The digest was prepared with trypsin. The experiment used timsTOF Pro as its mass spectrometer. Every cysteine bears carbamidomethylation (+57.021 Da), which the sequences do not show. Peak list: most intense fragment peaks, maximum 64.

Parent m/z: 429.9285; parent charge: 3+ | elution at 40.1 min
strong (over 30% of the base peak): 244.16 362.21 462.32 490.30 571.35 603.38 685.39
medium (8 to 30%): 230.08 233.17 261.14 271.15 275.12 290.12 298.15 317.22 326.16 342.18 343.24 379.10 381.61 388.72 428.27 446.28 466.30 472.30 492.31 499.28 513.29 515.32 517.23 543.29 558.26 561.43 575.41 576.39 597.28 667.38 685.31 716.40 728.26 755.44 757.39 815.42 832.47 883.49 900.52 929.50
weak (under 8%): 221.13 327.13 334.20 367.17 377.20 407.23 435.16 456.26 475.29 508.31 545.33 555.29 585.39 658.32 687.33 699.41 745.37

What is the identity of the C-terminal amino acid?
Lysine, K.

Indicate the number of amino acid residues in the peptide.
11 residues.

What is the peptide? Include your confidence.
KTFILNDLVPK, firm

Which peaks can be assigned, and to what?
| m/z | ion |
|---|---|
| 490.30 | b_4 |
| 244.16 | y_2 |
| 685.39 | y_6 |
| 603.38 | b_5 |
| 362.21 | int(TFI) |
| 571.35 | y_5 |
| 343.24 | y_3 |
| 472.30 | b_4-18 |
| 832.47 | b_7 |
| 815.42 | b_7-17 |
| 667.38 | y_6-18 |
| 699.41 | b_6-18 |
| 585.39 | b_5-18 |
| 475.29 | int(TFIL) |
| 334.20 | y_6-18^2 |

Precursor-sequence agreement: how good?
Calc. m/z 429.9272, error +3.0 ppm.

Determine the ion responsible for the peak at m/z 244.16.
The identity of the m/z 244.16 peak is y_2: the last 2 residues (PK), charge 1+.